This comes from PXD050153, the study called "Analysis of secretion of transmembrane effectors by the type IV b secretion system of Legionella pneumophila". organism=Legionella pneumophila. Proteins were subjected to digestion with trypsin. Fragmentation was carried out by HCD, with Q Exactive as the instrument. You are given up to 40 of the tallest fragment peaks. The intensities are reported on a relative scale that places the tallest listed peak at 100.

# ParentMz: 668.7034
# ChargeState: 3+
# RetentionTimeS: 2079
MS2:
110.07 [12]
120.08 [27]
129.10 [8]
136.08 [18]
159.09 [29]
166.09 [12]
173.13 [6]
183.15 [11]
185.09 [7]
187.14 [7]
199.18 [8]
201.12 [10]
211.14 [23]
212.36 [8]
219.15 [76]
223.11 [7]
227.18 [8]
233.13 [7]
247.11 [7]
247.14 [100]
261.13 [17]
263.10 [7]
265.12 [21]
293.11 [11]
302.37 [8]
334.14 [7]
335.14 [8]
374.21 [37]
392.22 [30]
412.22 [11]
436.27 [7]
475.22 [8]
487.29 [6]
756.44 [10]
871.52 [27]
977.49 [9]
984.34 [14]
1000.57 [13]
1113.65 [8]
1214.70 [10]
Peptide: EYISPSLTIEPAIESVKK - probable, 90%
Formula: C91H150N20O30; Calculated mass: 2003.0827 Da; Mass error: +2.8 ppm; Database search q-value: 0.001; Residues the ladder does not order: E1-Y2, I3-S4, P5-L7, P11-K18
Annotated peaks: 129.10 = y1-H2O+ | 136.08 = imm Y | 265.12 = a2+ | 293.11 = b2+ | 436.27 = y8++ | 475.22 = b4-H2O+ | 756.44 = y14++ | 871.52 = y8+ | 1000.57 = y9+ | 1113.65 = y10+ | 1214.70 = y11+